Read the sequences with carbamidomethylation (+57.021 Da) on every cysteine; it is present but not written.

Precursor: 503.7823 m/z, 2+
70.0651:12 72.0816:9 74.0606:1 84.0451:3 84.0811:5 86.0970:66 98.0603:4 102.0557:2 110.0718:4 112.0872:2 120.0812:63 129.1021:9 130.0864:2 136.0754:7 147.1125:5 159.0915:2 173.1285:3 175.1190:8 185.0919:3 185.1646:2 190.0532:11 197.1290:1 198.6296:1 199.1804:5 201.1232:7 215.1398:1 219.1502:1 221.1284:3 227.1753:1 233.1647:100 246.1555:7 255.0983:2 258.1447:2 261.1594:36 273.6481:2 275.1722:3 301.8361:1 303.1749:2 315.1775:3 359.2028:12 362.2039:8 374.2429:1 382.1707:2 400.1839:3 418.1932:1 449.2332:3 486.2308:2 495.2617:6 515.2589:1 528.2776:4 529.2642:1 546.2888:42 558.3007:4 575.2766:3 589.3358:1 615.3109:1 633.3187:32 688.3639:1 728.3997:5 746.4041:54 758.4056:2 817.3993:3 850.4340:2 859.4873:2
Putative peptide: FILSPSSQK
P(correct): 99%
Theoretical neutral mass: 1005.5495 Da | Precursor mass error: +0.5 ppm | Backbone bonds with an ion: 8 of 8 | Measured neutral mass: 1005.550 Da | Residues whose order the peaks leave open: none
Fragment matches:
147.1125	y1
275.1722	y2
362.2039	y3
449.2332	y4
546.2888	y5
273.6481	y5^2
633.3187	y6
746.4041	y7
859.4873	y8
261.1594	b2
374.2429	b3
129.1021	y1-18
130.0864	y1-17
258.1447	y2-17
528.2776	y5-18
529.2642	y5-17
615.3109	y6-18
728.3997	y7-18
233.1647	a2
173.1285	LS-28 internal
185.0919	SP internal
199.1804	IL-28 internal
201.1232	LS internal
227.1753	IL internal
400.1839	PSSQ internal
70.0651	imm. P
84.0451	imm. Q-17
84.0811	imm. K-17
86.0970	imm. L/I
120.0812	imm. F

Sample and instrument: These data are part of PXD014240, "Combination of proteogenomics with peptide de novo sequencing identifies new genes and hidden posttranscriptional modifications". The origin of the sample is Sordaria macrospora. The sample: strain: R19027 (wild type); genotype: wild type; genome: PRJNA391581; material: mycelium; time: 7 days; medium: BMM liquid medium; method: trypsin digestion, pH 8. The protease used was trypsin.